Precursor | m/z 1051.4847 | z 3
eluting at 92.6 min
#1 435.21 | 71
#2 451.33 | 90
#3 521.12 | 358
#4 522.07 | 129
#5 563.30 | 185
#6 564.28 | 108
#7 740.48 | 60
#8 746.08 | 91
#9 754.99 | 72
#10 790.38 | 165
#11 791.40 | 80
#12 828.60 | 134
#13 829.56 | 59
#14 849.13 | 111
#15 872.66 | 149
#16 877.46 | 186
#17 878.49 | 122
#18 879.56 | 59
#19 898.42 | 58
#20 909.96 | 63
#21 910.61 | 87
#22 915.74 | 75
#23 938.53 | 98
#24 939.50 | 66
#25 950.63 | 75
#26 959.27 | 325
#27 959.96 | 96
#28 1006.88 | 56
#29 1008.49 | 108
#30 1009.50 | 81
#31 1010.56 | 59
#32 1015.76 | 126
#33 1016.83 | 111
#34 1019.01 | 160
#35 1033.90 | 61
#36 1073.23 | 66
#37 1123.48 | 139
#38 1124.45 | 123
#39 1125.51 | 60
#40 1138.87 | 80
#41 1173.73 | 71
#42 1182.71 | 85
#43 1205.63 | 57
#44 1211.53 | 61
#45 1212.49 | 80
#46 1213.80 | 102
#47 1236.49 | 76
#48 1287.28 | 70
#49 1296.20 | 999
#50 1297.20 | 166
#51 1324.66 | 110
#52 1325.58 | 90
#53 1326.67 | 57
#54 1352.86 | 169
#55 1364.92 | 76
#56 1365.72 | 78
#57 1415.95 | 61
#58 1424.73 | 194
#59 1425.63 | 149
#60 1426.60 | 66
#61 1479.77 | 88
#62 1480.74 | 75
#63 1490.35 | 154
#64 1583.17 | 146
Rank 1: (+304.21)-EAQN(+0.98)TC(+57.02)AMLTTFNEIDMSNIQEMR
Probability: 80%
Next best: (+304.21)-EAQ(+0.98)NTC(+57.02)AMLTTFNEIDMSNIQEMR (10%)
Protein: Dihydrolipoyllysine-residue succinyltransferase component of 2-oxoglutarate dehydrogenase complex, mitochondrial (DLST, P36957) | Protein's organism: Homo sapiens
Interpreted peaks, assuming the first: 435.21: y3, 563.30: y4, 740.48: y12++, 790.38: y6, 791.40: y6 M+1, 828.60: b12-H2O++, 877.46: y7, 878.49: y7 M+1, 959.27: b14++, 1008.49: y8, 1015.76: b15++, 1073.23: b16++, 1123.48: y9, 1124.45: y9 M+1, 1138.87: b17++, 1211.53: b8, 1236.49: y10, 1324.66: b9, 1325.58: b9 M+1, 1365.72: y11, 1479.77: y12

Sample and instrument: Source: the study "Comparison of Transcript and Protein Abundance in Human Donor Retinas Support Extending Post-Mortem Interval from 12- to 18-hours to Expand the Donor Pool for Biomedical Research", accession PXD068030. Sample source (organism): Homo sapiens. The sample: material: retina (macular punch inferior to fovea); mixed in multiplex: post-mortem interval 12 h and 18 h, 7 donors; fraction: high pH fraction 22% acetonitrile. Peptides were generated by digestion with trypsin. Instrument and fragmentation method: Orbitrap Eclipse, CID. MS2 resolution: low (0.5 m/z tolerance).